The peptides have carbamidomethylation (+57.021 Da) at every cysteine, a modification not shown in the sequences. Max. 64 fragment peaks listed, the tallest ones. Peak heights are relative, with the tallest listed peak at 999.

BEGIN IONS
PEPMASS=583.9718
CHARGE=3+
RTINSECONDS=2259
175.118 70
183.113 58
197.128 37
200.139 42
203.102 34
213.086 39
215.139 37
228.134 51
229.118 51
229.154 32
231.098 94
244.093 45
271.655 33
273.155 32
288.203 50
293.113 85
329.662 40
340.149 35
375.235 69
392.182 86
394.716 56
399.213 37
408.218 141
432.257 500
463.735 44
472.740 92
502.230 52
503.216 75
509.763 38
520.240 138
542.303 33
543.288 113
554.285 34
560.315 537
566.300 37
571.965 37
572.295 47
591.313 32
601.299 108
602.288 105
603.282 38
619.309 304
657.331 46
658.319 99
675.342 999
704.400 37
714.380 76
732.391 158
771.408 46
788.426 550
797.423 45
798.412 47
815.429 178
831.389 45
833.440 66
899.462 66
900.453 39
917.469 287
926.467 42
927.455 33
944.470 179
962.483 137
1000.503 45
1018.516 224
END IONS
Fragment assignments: y1+ (175.118), y2+ (288.203), y3+ (375.235), y4+ (432.257), y5+ (560.315), y6+ (675.342), y7+ (788.426), y7++ (394.716), y8+ (917.469), y9+ (1018.516), y9++ (509.763), y10++ (566.300), b2+ (228.134), b4+ (520.240), b5+ (619.309), b6+ (732.391), b7+ (833.440), b8+ (962.483), y5-H2O+ (542.303), y5-NH3+ (543.288), y5-H2O++ (271.655), y6-H2O+ (657.331), y6-NH3+ (658.319), y6-NH3++ (329.662), y8-H2O+ (899.462), y9-H2O+ (1000.503), b4-H2O+ (502.230), b4-NH3+ (503.216), b5-H2O+ (601.299), b5-NH3+ (602.288), b6-H2O+ (714.380), b7-H2O+ (815.429), b8-H2O+ (944.470), a2+ (200.139), a5+ (591.313), a6+ (704.400), int LT-H2O (197.128), int TE-CO (203.102), int TE-H2O (213.086), int LT (215.139), int EV (229.118), int TE (231.098), int DQ (244.093), int YE (293.113), int VYE (392.182)
Peptide: QVYEVLTELDQGSLR
ID confidence: firm
Close rivals: none
Modifications: none
Formula: C76H124N20O27
Monoisotopic mass: 1748.8945 Da
Error: -0.5 ppm
Bonds covered: 12 of 14
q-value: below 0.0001
Species: Ferrimicrobium acidiphilum
Residues the ladder does not order: Q1-V2, Y3-E4

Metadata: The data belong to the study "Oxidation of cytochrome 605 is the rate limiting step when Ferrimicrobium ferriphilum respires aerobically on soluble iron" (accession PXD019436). The sample material stems from Ferrimicrobium acidiphilum DSM 19497. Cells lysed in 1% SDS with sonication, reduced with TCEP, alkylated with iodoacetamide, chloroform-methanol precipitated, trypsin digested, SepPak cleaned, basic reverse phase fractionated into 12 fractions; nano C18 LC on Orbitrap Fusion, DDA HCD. Experimental condition: strain: DSM 19497; material: cells. Proteolysis was carried out with trypsin. The instrument was Orbitrap Fusion, and the fragmentation method was HCD.